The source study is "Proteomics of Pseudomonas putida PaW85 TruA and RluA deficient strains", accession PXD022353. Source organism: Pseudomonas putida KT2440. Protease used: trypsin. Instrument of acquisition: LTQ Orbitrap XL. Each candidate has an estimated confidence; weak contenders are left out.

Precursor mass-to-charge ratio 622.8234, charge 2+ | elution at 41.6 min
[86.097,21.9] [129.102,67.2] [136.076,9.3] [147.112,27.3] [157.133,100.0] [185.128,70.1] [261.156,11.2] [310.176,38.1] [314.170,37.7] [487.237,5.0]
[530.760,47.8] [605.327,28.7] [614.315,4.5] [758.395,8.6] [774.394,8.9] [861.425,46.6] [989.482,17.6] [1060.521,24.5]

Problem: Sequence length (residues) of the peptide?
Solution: 11 residues.

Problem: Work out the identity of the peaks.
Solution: 86.097 [imm(L/I)], 129.102 [y1-H2O], 147.112 [y1], 157.133 [a2], 185.128 [b2], 261.156 [y2], 530.760 [y9^2+], 614.315 [p-NH3^2+], 758.395 [b7], 774.394 [y6], 861.425 [y7], 989.482 [y8], 1060.521 [y9]

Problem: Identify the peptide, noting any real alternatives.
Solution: ALAQSMRPENK 0.99

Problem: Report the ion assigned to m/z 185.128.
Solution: The peak at m/z 185.128 is assigned to b2, which represents the first 2 residues (AL), charge 1+.

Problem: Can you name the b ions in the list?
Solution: b2 and b7.

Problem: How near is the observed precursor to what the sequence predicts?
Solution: The theoretical value, m/z 622.8244, yields a relative error of -1.7 ppm.